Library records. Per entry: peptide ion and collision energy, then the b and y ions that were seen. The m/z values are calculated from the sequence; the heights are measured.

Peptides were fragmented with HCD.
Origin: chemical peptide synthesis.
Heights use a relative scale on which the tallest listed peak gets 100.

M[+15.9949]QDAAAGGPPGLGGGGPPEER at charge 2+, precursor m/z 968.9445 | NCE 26
1333.650  100 [y15]
1219.607  98 [y13]
1404.687  66 [y16]
855.396  47 [y9]
1276.628  44 [y14]
533.202  36 [b5]
610.307  33 [y13++]
462.165  32 [b4]
1475.724  30 [y17]
627.310  28 [y5]
718.282  28 [b8]
604.240  26 [b6]
1122.554  22 [y12]
391.128  21 [b3]
276.101  18 [b2]
968.480  14 [y10]
798.374  13 [y8]
1082.494  13 [b12]
661.261  12 [b7]
1546.761  12 [y18]
684.331  11 [y6]
1661.788  11 [y19]
741.353  10 [y7]
175.119  9 [y1]
1310.579  9 [b16]
304.162  8 [y2]
1025.501  8 [y11]
530.257  5 [y4]
638.818  4 [y14++]
702.847  4 [y16++]
815.335  4 [b9]
831.398  4 [y19++]
1139.515  4 [b13]
667.328  3 [y15++]
773.884  3 [y18++]
1253.558  3 [b15]
738.365  2 [y17++]
895.427  2 [y20++]
1196.536  2 [b14]
1762.770  2 [b20]

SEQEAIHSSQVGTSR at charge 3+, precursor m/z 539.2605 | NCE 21
700.350  100 [y13++]
217.082  44 [b2]
636.321  41 [y12++]
420.220  22 [y4]
571.799  19 [y11++]
479.739  12 [y9++]
519.289  12 [y5]
549.247  12 [b10++]
536.281  10 [y10++]
345.140  8 [b3]
598.781  8 [b11++]
474.183  5 [b4]
545.220  3 [b5]
647.347  3 [y6]
821.411  3 [y8]
260.148  2 [y5++]
363.199  2 [y3]
485.217  2 [b9++]
658.304  2 [b6]
764.871  2 [y14++]
1097.486  2 [b10]

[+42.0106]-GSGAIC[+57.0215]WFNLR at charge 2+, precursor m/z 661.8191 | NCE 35
895.424  100 [y6]
315.130  77 [b4]
244.093  74 [b3]
735.394  40 [y5]
1008.508  39 [y7]
549.314  31 [y4]
402.246  17 [y3]
175.119  14 [y1]
428.214  12 [b5]
288.203  7 [y2]
448.216  6 [y6++]
1079.546  6 [y8]
187.071  2 [b2]
588.245  2 [b6]
1136.567  2 [y9]
368.200  1 [y5++]

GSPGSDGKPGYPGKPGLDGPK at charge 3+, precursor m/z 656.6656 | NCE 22
912.468  100 [y19++]
683.372  67 [y7]
863.942  67 [y18++]
483.274  50 [y10++]
834.405  50 [b18++]
301.187  33 [y3]
641.843  33 [y13++]
734.401  33 [y15++]
835.431  33 [y17++]
643.312  17 [b14++]
791.915  17 [y16++]

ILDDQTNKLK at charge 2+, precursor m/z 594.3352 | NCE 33
961.495  100 [y8]
537.793  38 [y9++]
1074.579  29 [y9]
846.468  25 [y7]
227.175  22 [b2]
481.251  22 [y8++]
603.382  20 [y5]
731.441  16 [y6]
147.113  14 [y1]
502.335  11 [y4]
260.197  10 [y2]
388.292  9 [y3]
928.473  9 [b8]
423.738  8 [y7++]
342.202  6 [b3]
1041.557  3 [b9]
366.224  2 [y6++]
457.229  2 [b4]

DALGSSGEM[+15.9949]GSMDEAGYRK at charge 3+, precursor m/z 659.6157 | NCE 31
839.346  100 [y16++]
187.071  32 [b2]
767.319  29 [y14++]
810.835  28 [y15++]
723.803  23 [y13++]
895.888  18 [y17++]
1113.499  14 [y10]
630.771  11 [y11++]
723.378  11 [y6]
838.405  11 [y7]
300.155  9 [b3]
523.299  8 [y4]
594.336  8 [y5]
969.446  7 [y8]
357.177  5 [b4]
695.292  5 [y12++]
1056.478  5 [y9]
1260.535  4 [y11]
147.113  3 [y1]
557.253  3 [y10++]
297.672  2 [y5++]
303.214  2 [y2]
362.193  1 [y6++]

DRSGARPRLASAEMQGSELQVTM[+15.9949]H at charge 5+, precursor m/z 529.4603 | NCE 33
156.077  100 [y1]
633.974  62 [b18+++]
561.950  38 [b16+++]
500.256  28 [b14+++]
456.576  27 [b13+++]
542.943  25 [b15+++]
590.960  25 [b17+++]
503.228  21 [y4]
404.160  20 [y3]
303.112  10 [y2]
684.361  10 [b13++]
360.872  8 [b10+++]
631.287  8 [y5]
635.305  6 [y17+++]
671.669  5 [b19+++]
714.355  5 [b20+++]
744.371  5 [y6]
749.881  4 [b14++]
372.689  3 [y6++]
413.562  3 [b12+++]
316.147  2 [y5++]
322.167  2 [b6++]
540.805  2 [b10++]
619.839  2 [b12++]
950.458  2 [b18++]

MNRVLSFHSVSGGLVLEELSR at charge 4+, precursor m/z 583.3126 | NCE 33
686.843  100 [b13++]
633.320  73 [y5]
746.404  57 [y6]
743.385  56 [b14++]
504.278  48 [y4]
536.771  23 [b9++]
792.919  20 [b15++]
375.235  19 [y3]
175.119  16 [y1]
586.306  13 [b10++]
262.151  12 [y2]
493.255  9 [b8++]
629.822  9 [b11++]
658.332  9 [b12++]
848.445  8 [b7]
985.504  8 [b8]
849.461  7 [b16++]
701.376  6 [b6]
614.344  3 [b5]
373.706  2 [y6++]
402.192  2 [b3]
501.260  2 [b4]

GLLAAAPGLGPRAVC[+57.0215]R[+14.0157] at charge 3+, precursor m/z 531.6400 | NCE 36
655.362  100 [y13++]
619.843  92 [y12++]
548.806  49 [y10++]
584.324  34 [y11++]
711.904  22 [y14++]
171.113  12 [b2]
284.197  12 [b3]
189.135  8 [y1]
355.234  3 [b4]
500.279  3 [y9++]
415.227  2 [y7++]
519.271  2 [y4]
386.716  1 [y6++]
426.271  1 [b5]
471.769  1 [y8++]

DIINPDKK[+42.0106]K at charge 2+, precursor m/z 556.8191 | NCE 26
657.393  100 [y5]
771.436  83 [y6]
442.764  77 [y7++]
229.118  76 [b2]
884.520  44 [y7]
342.202  31 [b3]
386.222  25 [y6++]
499.306  22 [y8++]
445.313  18 [y3]
456.245  14 [b4]
147.113  13 [y1]
317.218  9 [y2]
966.525  9 [b8]
329.200  7 [y5++]
560.340  2 [y4]
668.325  2 [b6]

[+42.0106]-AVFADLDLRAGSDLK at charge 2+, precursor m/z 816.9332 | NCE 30
260.197  100 [y2]
360.192  80 [b3]
710.875  80 [y13++]
1373.670  80 [b13]
213.123  77 [b2]
859.500  64 [y8]
1273.675  56 [y12]
1202.638  53 [y11]
147.113  41 [y1]
544.309  40 [y10++]
760.409  38 [y14++]
974.527  37 [y9]
1087.611  31 [y10]
1420.743  30 [y13]
637.341  23 [y12++]
431.229  22 [b4]
546.256  16 [b5]
1486.754  16 [b14]
590.314  15 [y6]
746.416  15 [y7]
1043.552  14 [b9]
430.253  13 [y8++]
519.277  9 [y5]
601.822  7 [y11++]
659.340  6 [b6]
1114.589  6 [b10]
462.256  5 [y4]
375.224  4 [y3]
1171.611  4 [b11]
487.767  3 [y9++]
1258.643  3 [b12]

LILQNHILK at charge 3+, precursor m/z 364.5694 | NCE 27
433.266  100 [y7++]
624.383  51 [y5]
147.113  45 [y1]
752.441  43 [y6]
227.175  37 [b2]
260.197  28 [y2]
376.724  17 [y6++]
719.420  17 [b6]
373.281  14 [y3]
489.808  14 [y8++]
510.340  13 [y4]
865.525  12 [y7]
312.695  3 [y5++]
416.756  3 [b7++]
255.674  2 [y4++]
360.214  2 [b6++]
832.504  2 [b7]